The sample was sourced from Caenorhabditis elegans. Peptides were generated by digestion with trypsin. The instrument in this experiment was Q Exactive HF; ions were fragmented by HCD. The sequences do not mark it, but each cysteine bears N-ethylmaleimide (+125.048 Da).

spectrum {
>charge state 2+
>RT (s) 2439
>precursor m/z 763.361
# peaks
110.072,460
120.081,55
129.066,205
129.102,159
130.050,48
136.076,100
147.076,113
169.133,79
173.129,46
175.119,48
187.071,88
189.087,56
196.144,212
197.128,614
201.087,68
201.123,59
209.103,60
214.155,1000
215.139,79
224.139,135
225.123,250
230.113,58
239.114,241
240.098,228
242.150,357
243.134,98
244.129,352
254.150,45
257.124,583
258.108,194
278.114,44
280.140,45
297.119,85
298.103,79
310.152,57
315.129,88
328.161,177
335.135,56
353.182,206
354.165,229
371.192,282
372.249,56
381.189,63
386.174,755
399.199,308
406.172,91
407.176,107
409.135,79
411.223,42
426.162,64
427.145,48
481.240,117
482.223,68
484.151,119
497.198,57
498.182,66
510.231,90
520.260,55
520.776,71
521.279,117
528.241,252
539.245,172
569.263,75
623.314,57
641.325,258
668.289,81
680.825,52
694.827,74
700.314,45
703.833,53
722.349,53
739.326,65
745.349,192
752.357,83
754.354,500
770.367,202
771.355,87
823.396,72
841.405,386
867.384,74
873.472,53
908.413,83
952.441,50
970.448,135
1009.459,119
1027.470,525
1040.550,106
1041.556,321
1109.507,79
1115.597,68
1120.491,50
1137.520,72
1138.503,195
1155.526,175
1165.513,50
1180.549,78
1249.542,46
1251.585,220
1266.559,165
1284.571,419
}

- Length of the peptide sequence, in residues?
  It contains 14 residues.

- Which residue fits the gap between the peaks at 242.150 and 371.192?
  Observed difference: 129.042. Matching residue: glutamate (E). Residue mass: 129.043.

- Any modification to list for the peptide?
  Negative.

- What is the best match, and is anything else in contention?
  {"QIEQGEAELEAAHT": 0.99}

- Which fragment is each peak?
  257.124 → y(2)
328.161 → y(3)
399.199 → y(4)
528.241 → y(5)
641.325 → y(6)
770.367 → y(7)
841.405 → y(8)
970.448 → y(9)
1027.470 → y(10)
1155.526 → y(11)
1284.571 → y(12)
242.150 → b(2)
371.192 → b(3)
703.833 → b(13)(2+)
239.114 → y(2)-H2O
310.152 → y(3)-H2O
381.189 → y(4)-H2O
510.231 → y(5)-H2O
623.314 → y(6)-H2O
752.357 → y(7)-H2O
823.396 → y(8)-H2O
952.441 → y(9)-H2O
1009.459 → y(10)-H2O
1137.520 → y(11)-H2O
1138.503 → y(11)-NH3
569.263 → y(11)-H2O(2+)
1266.559 → y(12)-H2O
224.139 → b(2)-H2O
225.123 → b(2)-NH3
353.182 → b(3)-H2O
354.165 → b(3)-NH3
481.240 → b(4)-H2O
482.223 → b(4)-NH3
539.245 → b(5)-NH3
668.289 → b(6)-NH3
739.326 → b(7)-NH3
867.384 → b(8)-H2O
1109.507 → b(10)-H2O
1180.549 → b(11)-H2O
1251.585 → b(12)-H2O
694.827 → b(13)-H2O(2+)
214.155 → a(2)
754.354 → prec-H2O(2+)
187.071 → int. GE
201.087 → int. EA
209.103 → int. AH
215.139 → int. IE-CO
230.113 → int. EQ-CO
240.098 → int. EQ-H2O
243.134 → int. IE
258.108 → int. EQ
280.140 → int. AAH
297.119 → int. EQG-H2O
315.129 → int. EQG
110.072 → imm. H